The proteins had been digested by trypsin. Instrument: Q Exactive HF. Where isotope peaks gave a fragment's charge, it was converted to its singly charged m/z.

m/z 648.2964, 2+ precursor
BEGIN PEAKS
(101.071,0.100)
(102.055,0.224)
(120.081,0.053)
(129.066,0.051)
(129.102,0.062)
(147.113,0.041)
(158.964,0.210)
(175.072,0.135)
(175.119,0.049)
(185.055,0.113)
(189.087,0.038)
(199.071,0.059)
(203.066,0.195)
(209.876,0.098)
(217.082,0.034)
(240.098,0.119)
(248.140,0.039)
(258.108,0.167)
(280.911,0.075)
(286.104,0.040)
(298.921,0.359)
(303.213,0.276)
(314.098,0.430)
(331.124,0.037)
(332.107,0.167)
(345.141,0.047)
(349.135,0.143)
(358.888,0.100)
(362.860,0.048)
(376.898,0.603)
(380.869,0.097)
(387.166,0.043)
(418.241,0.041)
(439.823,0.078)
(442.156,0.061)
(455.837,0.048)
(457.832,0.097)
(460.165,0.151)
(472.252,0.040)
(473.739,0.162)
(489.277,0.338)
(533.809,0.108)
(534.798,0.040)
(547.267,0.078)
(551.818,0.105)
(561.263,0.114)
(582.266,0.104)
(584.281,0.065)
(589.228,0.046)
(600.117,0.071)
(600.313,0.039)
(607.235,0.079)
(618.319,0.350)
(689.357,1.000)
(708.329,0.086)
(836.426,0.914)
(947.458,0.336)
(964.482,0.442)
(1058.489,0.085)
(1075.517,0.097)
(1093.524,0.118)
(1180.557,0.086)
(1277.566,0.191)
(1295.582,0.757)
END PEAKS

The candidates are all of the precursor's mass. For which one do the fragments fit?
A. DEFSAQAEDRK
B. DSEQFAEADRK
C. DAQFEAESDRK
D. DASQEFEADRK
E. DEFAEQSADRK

Select B (DSEQFAEADRK). b and y ions matched in the spectrum: 5 for A, 15 for B, 4 for C, 6 for D and 5 for E.

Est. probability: 0.99
Annotated peaks: 101.07 -> imm(Q); 102.06 -> imm(E); 120.08 -> imm(F); 129.10 -> y1-H2O; 147.11 -> y1; 175.07 -> a2; 185.06 -> b2-H2O; 189.09 -> SE-CO internal; 199.07 -> SE-H2O internal; 203.07 -> b2; 217.08 -> SE internal; 240.10 -> EQ-H2O internal; 258.11 -> EQ internal; 303.21 -> y2; 314.10 -> b3-H2O; 332.11 -> b3; 345.14 -> SEQ internal; 418.24 -> y3; 442.16 -> b4-H2O; 460.17 -> b4; 472.25 -> y4-NH3; 473.74 -> y8-H2O++; 489.28 -> y4; 547.27 -> y9++; 582.27 -> y10-NH3++; 589.23 -> b5-H2O; 600.31 -> y5-H2O; 607.24 -> b5; 618.32 -> y5; 689.36 -> y6; 836.43 -> y7; 947.46 -> y8-NH3; 964.48 -> y8; 1075.52 -> y9-H2O; 1093.52 -> y9; 1180.56 -> y10; 1295.58 -> precursor